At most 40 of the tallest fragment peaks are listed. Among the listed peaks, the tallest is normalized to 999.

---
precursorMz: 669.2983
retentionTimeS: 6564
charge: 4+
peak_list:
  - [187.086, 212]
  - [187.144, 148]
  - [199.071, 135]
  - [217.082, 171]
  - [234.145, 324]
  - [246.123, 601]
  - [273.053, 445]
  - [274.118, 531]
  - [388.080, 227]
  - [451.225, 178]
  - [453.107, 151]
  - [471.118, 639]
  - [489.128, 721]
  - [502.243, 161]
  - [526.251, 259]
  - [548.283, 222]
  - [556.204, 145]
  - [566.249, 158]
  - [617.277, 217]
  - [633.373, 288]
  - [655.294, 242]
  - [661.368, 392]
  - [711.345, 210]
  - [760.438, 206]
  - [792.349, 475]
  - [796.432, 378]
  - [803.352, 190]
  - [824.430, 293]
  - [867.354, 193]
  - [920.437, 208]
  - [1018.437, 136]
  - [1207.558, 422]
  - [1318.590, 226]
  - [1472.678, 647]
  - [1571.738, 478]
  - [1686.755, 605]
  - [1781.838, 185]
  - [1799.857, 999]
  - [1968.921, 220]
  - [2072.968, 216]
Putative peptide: C(pyrocam)EDTISWLDVHQSAEKHEYESK - 0.75
Measured neutral mass: 2673.164 Da
Annotated peaks:
234.145,y2
526.251,y4
655.294,y5
792.349,y6
920.437,y7
1207.558,y10
1472.678,y12
1571.738,y13
1686.755,y14
1799.857,y15
2072.968,y17
273.053,b2
388.080,b3
489.128,b4
1318.590,y11-NH3
1781.838,y15-H2O
1968.921,y16-NH3
471.118,b4-H2O
199.071,internal DT-H2O
217.082,internal DT
246.123,internal SW-CO
274.118,internal SW

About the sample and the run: Sample source (organism): Schistosoma mansoni. The sample: material: male posterior third (back end); time: adult, 45 days after mouse infection; sex: male. For digestion, trypsin was used.